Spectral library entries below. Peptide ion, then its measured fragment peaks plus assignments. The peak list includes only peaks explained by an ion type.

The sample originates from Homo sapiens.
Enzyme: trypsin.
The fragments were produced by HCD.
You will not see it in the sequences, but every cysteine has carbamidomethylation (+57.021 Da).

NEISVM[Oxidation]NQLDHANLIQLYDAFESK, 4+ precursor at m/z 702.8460
pico 110.072 intens. 382 [imm(H)], pico 120.082 intens. 398 [imm(F)],
pico 129.103 intens. 303 [y1-H2O], pico 136.076 intens. 794 [imm(Y)],
pico 147.113 intens. 133 [y1], pico 201.125 intens. 89 [int IS],
pico 216.098 intens. 376 [a2], pico 226.083 intens. 138 [b2-H2O],
pico 234.145 intens. 211 [y2], pico 244.094 intens. 715 [b2],
pico 357.177 intens. 416 [b3], pico 510.256 intens. 217 [y4],
pico 581.297 intens. 425 [y5], pico 684.802 intens. 84 [b12++],
pico 696.317 intens. 579 [y6], pico 741.841 intens. 407 [b13++],
pico 742.346 intens. 422 [b13++ 13C], pico 798.383 intens. 298 [b14++],
pico 798.886 intens. 412 [b14++ 13C], pico 859.382 intens. 1000 [y7],
pico 972.467 intens. 692 [y8], pico 1083.505 intens. 285 [y9-NH3],
pico 1100.538 intens. 502 [y9]
Confidence in the match: 99%

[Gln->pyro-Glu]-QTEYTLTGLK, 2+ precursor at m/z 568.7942
pico 102.055 intens. 473 [imm(E)], pico 129.102 intens. 323 [y1-H2O],
pico 130.086 intens. 140 [y1-NH3], pico 136.075 intens. 1000 [imm(Y)],
pico 147.112 intens. 305 [y1], pico 159.077 intens. 62 [int TG],
pico 185.091 intens. 153 [a2], pico 187.144 intens. 53 [int TL-CO],
pico 195.076 intens. 138 [b2-H2O], pico 213.087 intens. 116 [b2],
pico 215.139 intens. 88 [int TL], pico 237.122 intens. 60 [int YT-CO],
pico 247.108 intens. 124 [int YT-H2O], pico 260.196 intens. 62 [y2],
pico 265.118 intens. 72 [int YT], pico 317.216 intens. 215 [y3],
pico 324.119 intens. 105 [b3-H2O], pico 342.128 intens. 95 [b3],
pico 418.264 intens. 302 [y4], pico 531.350 intens. 206 [y5],
pico 606.238 intens. 54 [b5], pico 632.396 intens. 395 [y6],
pico 795.465 intens. 142 [y7]
Confidence in the match: 99%

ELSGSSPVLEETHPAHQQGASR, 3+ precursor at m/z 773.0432
pico 110.071 intens. 31 [imm(H)], pico 145.060 intens. 42 [int SG],
pico 169.134 intens. 52 [int PV-CO], pico 175.119 intens. 100 [y1],
pico 197.129 intens. 177 [int PV], pico 215.139 intens. 543 [a2],
pico 225.124 intens. 69 [b2-H2O], pico 232.091 intens. 37 [int SGS],
pico 243.134 intens. 167 [b2], pico 312.157 intens. 47 [b3-H2O],
pico 369.177 intens. 67 [b4-H2O], pico 544.771 intens. 51 [y10++],
pico 586.295 intens. 173 [y11-H2O++], pico 724.333 intens. 92 [y13++],
pico 780.874 intens. 403 [y14++], pico 830.413 intens. 87 [y15++],
pico 878.938 intens. 1000 [y16++], pico 922.452 intens. 295 [y17++],
pico 934.444 intens. 53 [y9-NH3], pico 951.474 intens. 668 [y9],
pico 994.485 intens. 179 [y19++], pico 1038.000 intens. 718 [y20++]
Confidence in the match: 99%

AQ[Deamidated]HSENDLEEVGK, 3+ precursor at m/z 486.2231
pico 110.071 intens. 146 [imm(H)], pico 129.102 intens. 221 [y1-H2O],
pico 130.086 intens. 72 [y1-NH3], pico 147.112 intens. 164 [y1],
pico 186.123 intens. 153 [y2-H2O], pico 204.134 intens. 682 [y2],
pico 259.091 intens. 53 [int EE], pico 303.202 intens. 501 [y3],
pico 320.133 intens. 50 [b3-H2O], pico 334.637 intens. 46 [b6++],
pico 338.146 intens. 173 [b3], pico 383.636 intens. 142 [b7-NH3++],
pico 392.149 intens. 208 [b7++], pico 414.235 intens. 178 [y4-H2O],
pico 425.177 intens. 56 [b4], pico 432.244 intens. 363 [y4],
pico 543.280 intens. 327 [y5-H2O], pico 554.221 intens. 65 [b5],
pico 561.287 intens. 988 [y5], pico 668.261 intens. 69 [b6],
pico 674.371 intens. 260 [y6], pico 765.280 intens. 142 [b7-H2O],
pico 766.262 intens. 159 [b7-NH3], pico 783.289 intens. 1000 [b7]
Confidence in the match: 99%